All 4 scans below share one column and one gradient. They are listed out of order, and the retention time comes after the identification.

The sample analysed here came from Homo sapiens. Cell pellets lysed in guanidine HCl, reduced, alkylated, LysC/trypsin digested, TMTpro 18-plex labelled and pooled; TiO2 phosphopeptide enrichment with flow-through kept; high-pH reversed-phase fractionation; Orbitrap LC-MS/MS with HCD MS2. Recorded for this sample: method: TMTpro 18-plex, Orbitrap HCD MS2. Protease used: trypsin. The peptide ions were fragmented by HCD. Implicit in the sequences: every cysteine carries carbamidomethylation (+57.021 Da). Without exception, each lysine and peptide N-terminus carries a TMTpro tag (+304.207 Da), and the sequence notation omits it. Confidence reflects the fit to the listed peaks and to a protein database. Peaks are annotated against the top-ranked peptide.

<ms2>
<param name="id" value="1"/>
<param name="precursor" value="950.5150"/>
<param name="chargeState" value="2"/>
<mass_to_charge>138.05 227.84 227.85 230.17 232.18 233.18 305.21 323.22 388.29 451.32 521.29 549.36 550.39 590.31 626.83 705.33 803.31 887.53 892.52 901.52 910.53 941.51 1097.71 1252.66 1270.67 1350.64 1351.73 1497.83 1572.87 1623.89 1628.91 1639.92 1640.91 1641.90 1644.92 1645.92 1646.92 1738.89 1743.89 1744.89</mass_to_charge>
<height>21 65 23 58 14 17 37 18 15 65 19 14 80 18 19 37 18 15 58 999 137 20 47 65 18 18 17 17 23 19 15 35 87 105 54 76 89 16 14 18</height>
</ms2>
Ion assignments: 451.32: y1, 550.39: y2, 1097.71: y4, 549.36: y4++, 521.29: b2, 803.31: b4, 1350.64: b6, 590.31: b3-H3PO4, 705.33: b4-H3PO4, 1252.66: b6-H3PO4, 626.83: b6-H3PO4++, 1351.73: b7-H3PO4, 901.52: prec-H3PO4++, 941.51: prec-H2O++, 305.21: tag ion
First choice: SES[Phospho]DKDVK
Chance of being right: 95%
Elution time: 104.0 minutes

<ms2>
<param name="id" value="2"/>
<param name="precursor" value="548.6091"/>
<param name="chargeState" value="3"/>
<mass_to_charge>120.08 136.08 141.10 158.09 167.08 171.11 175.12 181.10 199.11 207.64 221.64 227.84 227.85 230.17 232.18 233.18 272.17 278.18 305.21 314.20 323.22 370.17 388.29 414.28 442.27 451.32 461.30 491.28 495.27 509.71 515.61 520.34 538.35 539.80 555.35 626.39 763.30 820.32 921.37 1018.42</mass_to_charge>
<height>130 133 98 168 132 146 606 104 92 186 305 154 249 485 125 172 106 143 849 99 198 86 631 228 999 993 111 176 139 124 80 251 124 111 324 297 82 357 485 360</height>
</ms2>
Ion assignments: 175.12: y1, 763.30: y6, 820.32: y7, 921.37: y8, 1018.42: y9, 509.71: y9++, 442.27: b1, 221.64: b1++, 555.35: b2, 278.18: b2++, 626.39: b3, 158.09: y1-NH3, 370.17: y3-NH3, 414.28: a1, 171.11: PT-CO internal, 181.10: PT-H2O internal, 199.11: PT internal, 305.21: tag ion
First choice: HLAPTGSECPDR
Chance of being right: 99%
Elution time: 80.2 minutes

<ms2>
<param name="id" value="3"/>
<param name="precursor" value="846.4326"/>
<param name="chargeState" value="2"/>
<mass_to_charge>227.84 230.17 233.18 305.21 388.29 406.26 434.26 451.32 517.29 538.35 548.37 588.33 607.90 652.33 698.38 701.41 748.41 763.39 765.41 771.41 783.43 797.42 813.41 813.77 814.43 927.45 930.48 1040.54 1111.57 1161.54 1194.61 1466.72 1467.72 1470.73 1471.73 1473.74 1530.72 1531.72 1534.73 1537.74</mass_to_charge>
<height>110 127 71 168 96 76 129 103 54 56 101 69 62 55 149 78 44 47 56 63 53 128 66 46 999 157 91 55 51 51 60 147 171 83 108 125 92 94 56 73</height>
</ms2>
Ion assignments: 451.32: y1, 538.35: y2, 698.38: y3, 813.41: y4, 927.45: y5, 1040.54: y6, 1111.57: y7, 434.26: b1, 652.33: b3, 765.41: b4, 1194.61: y8-CH4SO, 517.29: b2-CH4SO, 588.33: b3-CH4SO, 701.41: b4-CH4SO, 930.48: b6-CH4SO, 406.26: a1, 814.43: prec-CH4SO++, 305.21: tag ion
First choice: EM[Oxidation]AINDCSK
Chance of being right: 99%
Elution time: 99.6 minutes

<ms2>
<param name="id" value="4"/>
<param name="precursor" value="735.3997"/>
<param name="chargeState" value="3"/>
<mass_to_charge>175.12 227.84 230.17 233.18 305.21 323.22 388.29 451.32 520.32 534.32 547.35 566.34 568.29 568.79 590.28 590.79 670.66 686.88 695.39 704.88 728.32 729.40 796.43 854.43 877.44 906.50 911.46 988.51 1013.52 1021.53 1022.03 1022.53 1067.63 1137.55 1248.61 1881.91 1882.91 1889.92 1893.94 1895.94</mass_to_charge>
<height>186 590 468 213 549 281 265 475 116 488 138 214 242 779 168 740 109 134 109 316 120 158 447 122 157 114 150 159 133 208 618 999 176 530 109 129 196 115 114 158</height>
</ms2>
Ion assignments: 451.32: y1, 566.34: y2, 695.39: y3, 796.43: y4, 911.46: y5, 1137.55: y7, 1067.63: b4, 534.32: b4++, 704.88: b7++, 877.44: b10++, 729.40: prec-H2O+++, 305.21: tag ion
First choice: SKNEPEDTEDK
Chance of being right: 99%
Elution time: 91.2 minutes